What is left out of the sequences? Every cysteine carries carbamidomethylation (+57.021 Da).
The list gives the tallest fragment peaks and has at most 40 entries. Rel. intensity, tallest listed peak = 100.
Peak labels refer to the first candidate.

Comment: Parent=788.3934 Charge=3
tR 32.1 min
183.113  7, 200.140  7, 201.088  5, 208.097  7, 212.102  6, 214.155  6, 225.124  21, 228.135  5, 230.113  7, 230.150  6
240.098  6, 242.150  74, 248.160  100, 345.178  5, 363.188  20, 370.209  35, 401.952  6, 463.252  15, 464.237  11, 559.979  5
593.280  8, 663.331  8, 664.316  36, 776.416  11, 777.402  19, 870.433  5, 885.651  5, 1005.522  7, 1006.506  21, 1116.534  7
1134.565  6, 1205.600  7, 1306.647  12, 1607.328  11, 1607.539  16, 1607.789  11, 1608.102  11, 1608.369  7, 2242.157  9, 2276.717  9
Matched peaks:
248.160 → y2 +TK
363.188 → y3 +N[+0.9840]
464.237 → y4 +T
593.280 → y5 +E
664.316 → y6 +A
777.402 → y7 +L
1006.506 → y9 +TQ
1134.565 → y10 +Q
1205.600 → y11 +A
1306.647 → y12 +T
242.150 → b2 +IQ
370.209 → b3 +Q
230.150 → y2-18
345.178 → y3-18
225.124 → b2-17
214.155 → a2
200.140 → internal-QV-28
201.088 → internal-AE
212.102 → internal-QT-18
228.135 → internal-QV
230.113 → internal-QT
Sequences that fit:
1) IQQVDTDKETAQTQLAETN[+0.9840]TK - very strong, 99%
Mods: deamidation on N19
Formula: C97H163N27O41
Precursor mass error: +3.5 ppm
Share of listed intensity explained: 72%
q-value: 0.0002
Precursor neutral mass: 2362.158 Da

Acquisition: Species of origin: Schistosoma mansoni. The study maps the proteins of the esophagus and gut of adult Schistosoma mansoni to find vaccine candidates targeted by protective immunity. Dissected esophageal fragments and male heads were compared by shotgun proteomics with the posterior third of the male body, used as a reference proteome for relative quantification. Conditions of this sample: material: esophageal fragment; time: adult, 45 days after mouse infection. Digestion of the proteins employed trypsin.